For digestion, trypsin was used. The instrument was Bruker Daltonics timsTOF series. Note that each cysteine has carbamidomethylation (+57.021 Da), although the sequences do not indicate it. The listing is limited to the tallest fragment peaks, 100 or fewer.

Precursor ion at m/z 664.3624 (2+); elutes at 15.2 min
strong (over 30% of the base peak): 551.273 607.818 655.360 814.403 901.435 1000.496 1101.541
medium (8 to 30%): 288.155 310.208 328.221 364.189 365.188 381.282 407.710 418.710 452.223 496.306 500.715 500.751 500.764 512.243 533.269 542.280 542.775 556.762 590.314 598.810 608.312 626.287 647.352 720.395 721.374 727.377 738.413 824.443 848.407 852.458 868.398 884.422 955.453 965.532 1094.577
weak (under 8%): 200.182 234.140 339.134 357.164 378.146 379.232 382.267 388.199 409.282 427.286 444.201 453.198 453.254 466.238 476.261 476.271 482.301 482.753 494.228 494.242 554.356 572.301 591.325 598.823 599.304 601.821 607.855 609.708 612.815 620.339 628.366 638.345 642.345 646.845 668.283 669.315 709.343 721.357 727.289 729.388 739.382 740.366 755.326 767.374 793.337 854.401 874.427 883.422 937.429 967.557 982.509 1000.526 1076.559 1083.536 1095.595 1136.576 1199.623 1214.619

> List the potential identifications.
#1 LLTVSSHNLESK 99%

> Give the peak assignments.
y2 (234.140), int(TVS) (288.155), b3-H2O (310.208), b3 (328.221), y6^2+ (364.189), y7^2+ (407.710), b4-H2O (409.282), b4 (427.286), int(SHNL) (452.223), y4 (476.271), b5-H2O (496.306), y9^2+ (500.751), y10-H2O^2+ (542.280), y10-NH3^2+ (542.775), y10^2+ (551.273), y5-H2O (572.301), y5 (590.314), y11-H2O^2+ (598.823), y11-NH3^2+ (599.304), y11^2+ (607.818), prec-H2O^2+ (655.360), b7-H2O (720.395), y6 (727.377), b7 (738.413), y7 (814.403), b8 (852.458), y8-H2O (883.422), y8-NH3 (884.422), y8 (901.435), b9 (965.532), y9-H2O (982.509), y9 (1000.496), b10-H2O (1076.559), y10-H2O (1083.536), b10 (1094.577), y10 (1101.541), y11 (1214.619)

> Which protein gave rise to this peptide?
Proactivator polypeptide-like 1 (PSAPL1, Q6NUJ1), residues 402 to 413.

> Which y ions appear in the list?
y2, y4, y5, y6, y7, y8, y9, y10 and y11.